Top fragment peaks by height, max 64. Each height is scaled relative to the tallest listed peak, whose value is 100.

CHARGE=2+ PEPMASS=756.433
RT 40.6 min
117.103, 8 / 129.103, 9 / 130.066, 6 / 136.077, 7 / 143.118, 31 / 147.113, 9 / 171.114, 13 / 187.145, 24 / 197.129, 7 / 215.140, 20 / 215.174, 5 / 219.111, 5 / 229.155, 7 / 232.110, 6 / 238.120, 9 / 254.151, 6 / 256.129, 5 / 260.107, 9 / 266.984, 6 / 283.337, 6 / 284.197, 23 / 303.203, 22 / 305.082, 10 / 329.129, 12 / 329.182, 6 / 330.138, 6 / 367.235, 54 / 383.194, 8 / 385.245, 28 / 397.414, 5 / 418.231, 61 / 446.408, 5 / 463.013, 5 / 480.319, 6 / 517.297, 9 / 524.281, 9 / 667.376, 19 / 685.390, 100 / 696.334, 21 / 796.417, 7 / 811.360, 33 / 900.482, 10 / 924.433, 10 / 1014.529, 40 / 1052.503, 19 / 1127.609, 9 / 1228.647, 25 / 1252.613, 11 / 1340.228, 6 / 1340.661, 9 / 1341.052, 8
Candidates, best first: {"GLITINSQPAVN(deam)GVK": 0.99}
Mods: deamidation on N12; Calculated monoisotopic mass: 1510.8355 Da; Explained intensity: 66%; Cleavages seen: 10 of 14; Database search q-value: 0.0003; Protein: MTHFR SAM-binding regulatory domain-containing protein (SMACR_00862, A0A8S9A7I5); Residues: 388-402; Order not fixed by the main ion series: G1-L2, S7-Q8, P9-A10, G13-V14
What each peak is:
- 129.103: y1-H2O
- 143.118: a2
- 147.113: y1
- 171.114: b2
- 187.145: int(IT-CO)
- 197.129: int(IT-H2O)
- 215.140: int(IT)
- 229.155: y2-NH3
- 284.197: b3
- 303.203: y3
- 329.182: int(TIN)
- 367.235: b4-H2O
- 383.194: int(PAVN(deam))
- 385.245: b4
- 418.231: y4
- 480.319: b5-H2O
- 517.297: y5
- 685.390: y7
- 796.417: y8-NH3
- 900.482: y9
- 1014.529: y10
- 1127.609: y11
- 1228.647: y12

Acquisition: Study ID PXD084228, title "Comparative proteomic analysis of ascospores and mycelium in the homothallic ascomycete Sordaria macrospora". The sample comes from Sordaria macrospora. Experimental condition: genotype: wild type; medium: SWG medium. Enzyme: trypsin. Peptides were fragmented with HCD and the spectra were recorded on Q Exactive HF.